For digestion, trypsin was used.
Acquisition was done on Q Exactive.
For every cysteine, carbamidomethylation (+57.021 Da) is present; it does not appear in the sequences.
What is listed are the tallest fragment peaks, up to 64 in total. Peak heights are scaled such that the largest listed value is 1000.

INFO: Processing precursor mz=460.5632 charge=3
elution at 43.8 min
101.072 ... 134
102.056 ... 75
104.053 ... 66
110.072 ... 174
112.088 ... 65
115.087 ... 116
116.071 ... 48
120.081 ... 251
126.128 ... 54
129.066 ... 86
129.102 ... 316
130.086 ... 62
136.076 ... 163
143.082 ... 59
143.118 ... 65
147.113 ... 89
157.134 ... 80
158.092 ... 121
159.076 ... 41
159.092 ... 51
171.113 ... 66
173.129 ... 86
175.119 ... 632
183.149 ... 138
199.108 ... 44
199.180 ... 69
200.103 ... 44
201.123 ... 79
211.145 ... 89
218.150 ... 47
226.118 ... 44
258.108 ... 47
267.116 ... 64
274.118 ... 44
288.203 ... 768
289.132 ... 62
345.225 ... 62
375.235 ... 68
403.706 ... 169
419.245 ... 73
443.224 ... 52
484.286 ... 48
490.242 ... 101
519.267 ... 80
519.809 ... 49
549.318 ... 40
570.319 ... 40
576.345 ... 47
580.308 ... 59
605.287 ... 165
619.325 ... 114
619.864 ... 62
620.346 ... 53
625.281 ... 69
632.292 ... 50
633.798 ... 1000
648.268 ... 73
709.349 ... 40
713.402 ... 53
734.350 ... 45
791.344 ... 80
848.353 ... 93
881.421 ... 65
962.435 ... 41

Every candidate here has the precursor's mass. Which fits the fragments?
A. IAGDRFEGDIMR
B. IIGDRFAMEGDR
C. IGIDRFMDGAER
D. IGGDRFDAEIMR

D, namely IGGDRFDAEIMR. Matching the b and y ions to the spectrum gives 3 for A, 2 for B, 4 for C and 9 for D.

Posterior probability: 0.99
Peaks accounted for: 175.119 y1, 419.245 y3, 619.325 y5, 734.350 y6, 881.421 y7, 519.267 y8²⁺, 605.287 y10²⁺, 633.798 y11²⁺, 171.113 b2, 158.092 y1-NH3, 289.132 y2-NH3, 625.281 y11-NH3²⁺, 143.118 a2, 490.242 int. RFDA, 102.056 immonium E, 104.053 immonium M, 112.088 immonium R-NH3, 120.081 immonium F